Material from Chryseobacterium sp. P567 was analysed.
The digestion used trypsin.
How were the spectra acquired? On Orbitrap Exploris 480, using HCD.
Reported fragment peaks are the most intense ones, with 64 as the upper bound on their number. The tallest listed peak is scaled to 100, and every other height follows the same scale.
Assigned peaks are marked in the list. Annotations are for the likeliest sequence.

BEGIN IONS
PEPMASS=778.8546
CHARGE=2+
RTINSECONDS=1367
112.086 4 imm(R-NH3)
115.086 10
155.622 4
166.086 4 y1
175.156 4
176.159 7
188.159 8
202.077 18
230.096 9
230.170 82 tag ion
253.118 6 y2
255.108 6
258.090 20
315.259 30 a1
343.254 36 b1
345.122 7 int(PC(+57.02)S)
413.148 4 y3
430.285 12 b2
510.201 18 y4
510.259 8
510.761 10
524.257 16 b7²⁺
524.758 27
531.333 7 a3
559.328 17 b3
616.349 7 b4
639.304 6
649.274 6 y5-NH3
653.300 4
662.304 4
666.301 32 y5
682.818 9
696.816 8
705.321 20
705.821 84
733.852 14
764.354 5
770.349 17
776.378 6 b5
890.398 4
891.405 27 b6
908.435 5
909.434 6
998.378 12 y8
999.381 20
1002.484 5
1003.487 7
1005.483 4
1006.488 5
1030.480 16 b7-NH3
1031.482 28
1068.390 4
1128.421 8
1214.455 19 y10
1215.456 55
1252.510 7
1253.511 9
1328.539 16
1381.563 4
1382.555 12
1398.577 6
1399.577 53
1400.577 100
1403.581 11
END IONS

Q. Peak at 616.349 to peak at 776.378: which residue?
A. The distance between the peaks is 160.029, which fits the residue mass of cysteine (C) with carbamidomethylation, 160.031.

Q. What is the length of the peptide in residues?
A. Residue count: 11.

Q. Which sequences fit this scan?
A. (+229.16)-ISEGC(+57.02)DRPC(+57.02)SF
Probability: 0.99